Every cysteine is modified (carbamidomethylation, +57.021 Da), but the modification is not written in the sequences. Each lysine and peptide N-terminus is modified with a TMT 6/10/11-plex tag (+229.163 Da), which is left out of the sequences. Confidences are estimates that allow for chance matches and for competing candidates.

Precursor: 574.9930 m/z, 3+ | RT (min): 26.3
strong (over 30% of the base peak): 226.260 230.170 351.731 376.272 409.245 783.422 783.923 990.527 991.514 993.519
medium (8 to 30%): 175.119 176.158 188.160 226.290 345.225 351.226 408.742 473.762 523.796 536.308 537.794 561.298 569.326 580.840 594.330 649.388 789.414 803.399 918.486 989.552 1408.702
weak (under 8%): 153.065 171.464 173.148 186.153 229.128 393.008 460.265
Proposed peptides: {"KDDEQLCK": 0.99}
PTMs: only the fixed ones | Elemental formula: C65[13C]12H130N15[15N]3O23S | Calculated mass: 1721.9591 Da | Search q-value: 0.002 | From protein: Structural maintenance of chromosomes protein 6 (SMC6, Q96SB8) | Residues: 379-386 | Organism: Homo sapiens
Marked peaks:
230.17 cleaved tag
351.73 b2++
376.27 y1
409.25 b3++
473.76 b4++
536.31 y2
537.79 b5++
569.33 p-NH3+++
594.33 b6++
649.39 y3

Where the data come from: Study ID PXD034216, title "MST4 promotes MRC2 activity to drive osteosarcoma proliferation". The biological material was derived from Homo sapiens. Experimental condition: strain: SaOS-2; material: osteosarcoma cells; tmt mix: MST4 overexpression and empty vector control, three replicates each. Digested with trypsin. Tandem mass spectra were obtained on Orbitrap Fusion by means of HCD fragmentation.